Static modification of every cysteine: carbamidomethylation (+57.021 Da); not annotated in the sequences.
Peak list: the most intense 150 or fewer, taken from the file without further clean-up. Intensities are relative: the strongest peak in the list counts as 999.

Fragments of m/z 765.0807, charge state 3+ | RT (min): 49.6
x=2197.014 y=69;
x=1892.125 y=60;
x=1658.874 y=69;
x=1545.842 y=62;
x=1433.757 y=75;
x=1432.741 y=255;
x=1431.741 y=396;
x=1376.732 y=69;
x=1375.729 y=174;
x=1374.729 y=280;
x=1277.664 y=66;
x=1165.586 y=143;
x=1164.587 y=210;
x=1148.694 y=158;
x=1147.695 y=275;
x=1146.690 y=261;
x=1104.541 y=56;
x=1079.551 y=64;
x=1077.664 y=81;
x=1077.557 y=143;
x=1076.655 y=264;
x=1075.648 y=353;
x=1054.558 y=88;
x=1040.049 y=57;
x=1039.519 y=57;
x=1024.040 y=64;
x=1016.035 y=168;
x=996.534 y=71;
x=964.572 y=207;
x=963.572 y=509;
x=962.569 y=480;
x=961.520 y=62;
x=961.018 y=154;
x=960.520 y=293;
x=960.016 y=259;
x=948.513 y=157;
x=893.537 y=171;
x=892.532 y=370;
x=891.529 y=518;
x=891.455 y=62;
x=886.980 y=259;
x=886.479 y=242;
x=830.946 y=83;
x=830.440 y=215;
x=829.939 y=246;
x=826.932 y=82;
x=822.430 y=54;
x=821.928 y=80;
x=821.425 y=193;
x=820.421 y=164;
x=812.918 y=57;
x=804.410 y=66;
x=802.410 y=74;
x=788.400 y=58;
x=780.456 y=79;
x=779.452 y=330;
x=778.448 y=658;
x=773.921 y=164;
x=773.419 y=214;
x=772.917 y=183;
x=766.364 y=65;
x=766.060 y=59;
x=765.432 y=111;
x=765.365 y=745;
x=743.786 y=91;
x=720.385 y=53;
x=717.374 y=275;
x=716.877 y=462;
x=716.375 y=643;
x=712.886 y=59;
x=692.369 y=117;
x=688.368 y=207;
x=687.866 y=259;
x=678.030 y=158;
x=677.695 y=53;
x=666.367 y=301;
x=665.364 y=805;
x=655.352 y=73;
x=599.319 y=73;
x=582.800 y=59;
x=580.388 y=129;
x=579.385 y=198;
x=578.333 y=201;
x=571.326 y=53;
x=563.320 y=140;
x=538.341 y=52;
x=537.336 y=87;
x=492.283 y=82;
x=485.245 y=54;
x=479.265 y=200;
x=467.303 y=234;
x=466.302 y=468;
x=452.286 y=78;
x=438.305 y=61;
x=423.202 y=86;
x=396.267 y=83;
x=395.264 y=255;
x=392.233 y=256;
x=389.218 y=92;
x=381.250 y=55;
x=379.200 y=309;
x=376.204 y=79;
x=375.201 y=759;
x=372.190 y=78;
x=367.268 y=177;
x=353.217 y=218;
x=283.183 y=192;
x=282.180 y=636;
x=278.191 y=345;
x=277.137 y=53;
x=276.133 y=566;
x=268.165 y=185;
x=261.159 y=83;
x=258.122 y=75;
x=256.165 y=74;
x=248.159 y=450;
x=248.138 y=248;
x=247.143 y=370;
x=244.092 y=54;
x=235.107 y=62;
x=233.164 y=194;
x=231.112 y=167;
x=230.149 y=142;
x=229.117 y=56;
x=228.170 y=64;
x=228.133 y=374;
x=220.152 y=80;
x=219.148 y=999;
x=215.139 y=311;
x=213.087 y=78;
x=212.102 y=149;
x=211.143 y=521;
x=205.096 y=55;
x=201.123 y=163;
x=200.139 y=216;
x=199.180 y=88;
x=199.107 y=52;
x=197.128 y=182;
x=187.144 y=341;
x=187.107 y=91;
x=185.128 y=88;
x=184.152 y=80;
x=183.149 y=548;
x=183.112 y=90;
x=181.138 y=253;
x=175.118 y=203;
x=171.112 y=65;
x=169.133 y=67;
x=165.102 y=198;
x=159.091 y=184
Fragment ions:
* 248.159 = y2
* 379.200 = y3
* 492.283 = y4
* 563.320 = y5
* 692.369 = y6
* 820.421 = y7
* 948.513 = y8
* 1077.557 = y9
* 1164.587 = y10
* 582.800 = y10 2+
* 1277.664 = y11
* 1374.729 = y12
* 687.866 = y12 2+
* 1431.741 = y13
* 716.375 = y13 2+
* 772.917 = y14 2+
* 1658.874 = y15
* 829.939 = y15 2+
* 886.479 = y16 2+
* 960.016 = y17 2+
* 1024.040 = y18 2+
* 247.143 = b2
* 375.201 = b3
* 230.149 = y2-H2O
* 802.410 = y7-H2O
* 821.425 = y15-NH3 2+
* 219.148 = a2
* 268.165 = internal LGP
* 381.250 = internal LGPL
* 389.218 = internal QFL
* 423.202 = internal FQF
* 220.152 = a2 isotope
* 376.204 = b3 isotope
* 688.368 = y12 2+ isotope
* 716.877 = y13 2+ isotope
* 717.374 = y13 2+ 2nd isotope
* 773.419 = y14 2+ isotope
* 773.921 = y14 2+ 2nd isotope
* 821.928 = y15-NH3 2+ isotope
* 822.430 = y15-NH3 2+ 2nd isotope
* 830.440 = y15 2+ isotope
* 830.946 = y15 2+ 2nd isotope
* 886.980 = y16 2+ isotope
* 960.520 = y17 2+ isotope
* 961.018 = y17 2+ 2nd isotope
* 961.520 = y17 2+ 3rd isotope
* 1165.586 = y10 isotope
* 1375.729 = y12 isotope
* 1376.732 = y12 2nd isotope
* 1432.741 = y13 isotope
* 1433.757 = y13 2nd isotope
Top candidate: VFQFLNLGPLSEKQEALMTK
Probability: 99%
Other candidates: n/a
Elemental formula: C105H169N25O30S
Theoretical neutral mass: 2292.2188 Da
Explained intensity: 37%
Cleavages seen: 17 of 19
Species: Homo sapiens
Observed mass: 2292.220 Da
Residues whose order the peaks leave open: V1-F2, T19-K20

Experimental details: Biological source: Homo sapiens. The study asks how the phosphatase POPX2 influences later stages of cancer metastasis, possibly through angiogenesis. The secretome of POPX2-knockdown and control MDA-MB-231 breast cancer cells was compared by SILAC quantitative proteomics, with three sample sets each split into fractions. enzyme=trypsin. Fragmented using HCD.